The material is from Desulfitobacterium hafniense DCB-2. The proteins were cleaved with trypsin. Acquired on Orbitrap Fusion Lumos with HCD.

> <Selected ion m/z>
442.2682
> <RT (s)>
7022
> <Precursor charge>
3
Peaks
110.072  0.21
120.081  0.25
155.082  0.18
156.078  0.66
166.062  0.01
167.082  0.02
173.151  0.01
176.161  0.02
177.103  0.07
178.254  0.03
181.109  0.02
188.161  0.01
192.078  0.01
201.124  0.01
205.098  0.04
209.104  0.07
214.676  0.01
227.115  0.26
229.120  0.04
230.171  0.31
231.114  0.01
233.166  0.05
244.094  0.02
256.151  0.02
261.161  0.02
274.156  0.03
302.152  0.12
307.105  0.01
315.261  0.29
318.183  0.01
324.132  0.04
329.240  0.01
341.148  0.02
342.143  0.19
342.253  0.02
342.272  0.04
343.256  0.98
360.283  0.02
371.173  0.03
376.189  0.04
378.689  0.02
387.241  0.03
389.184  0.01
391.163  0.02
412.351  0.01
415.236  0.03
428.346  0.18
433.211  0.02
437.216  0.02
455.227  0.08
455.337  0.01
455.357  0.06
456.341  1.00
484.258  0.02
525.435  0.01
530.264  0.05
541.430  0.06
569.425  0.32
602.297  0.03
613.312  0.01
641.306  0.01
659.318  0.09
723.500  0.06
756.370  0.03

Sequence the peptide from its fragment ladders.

The neutral mass is 1323.783 Da for the 3+ precursor at m/z 442.2682.

From a start of water plus a proton (19.018), the y ions read from the C-terminal end:
y1 156.078: +137.060 = H
y2 227.115: +71.037 = A
y3 342.143: +115.028 = D
y4 455.227: +113.084 = L/I
y5 602.297: +147.070 = F
y6 659.318: +57.021 = G
y7 756.370: +97.052 = P
Interval from the last y ion to the full peptide (MH+): 568.42 = a stretch of undetermined residues

Stepping through the b ions from the N-terminus, beginning from a proton (1.007):
b1 343.256: +342.249 = L/I with the terminal +229.16
b2 456.341: +113.085 = L/I
b3 569.425: +113.084 = L/I
b5 723.500: +154.075 = a gap consistent with G + P

Matched peptide: [TMT6plex]-LILPGFIDAH. Calculated mass: 1323.775 Da. These steps cannot tell L from I.

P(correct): 99%
Annotation: 456.341 [b2], 343.256 [b1], 156.078 [y1], 569.425 [b3], 230.171 [intact tag], 315.261 [a1], 227.115 [y2], 120.081 [Imm-F], 110.072 [Imm-H], 342.143 [y3], 428.346 [a2], 155.082 [PG internal], 302.152 [PGF internal], 659.318 [y6], 455.227 [y4], 209.104 [y2-H2O], 177.103 [GF-CO internal], 541.430 [a3], 723.500 [b5], 233.166 [FI-CO internal], 530.264 [PGFID internal], 376.189 [FID internal], 229.120 [ID internal], 205.098 [GF internal], 324.132 [y3-H2O], 602.297 [y5], 415.236 [LPGF internal], 756.370 [y7], 433.211 [GFID internal], 437.216 [y4-H2O], 378.689 [y7^2], 261.161 [FI internal], 641.306 [y6-H2O], 318.183 [GFI internal], 201.124 [ID-CO internal]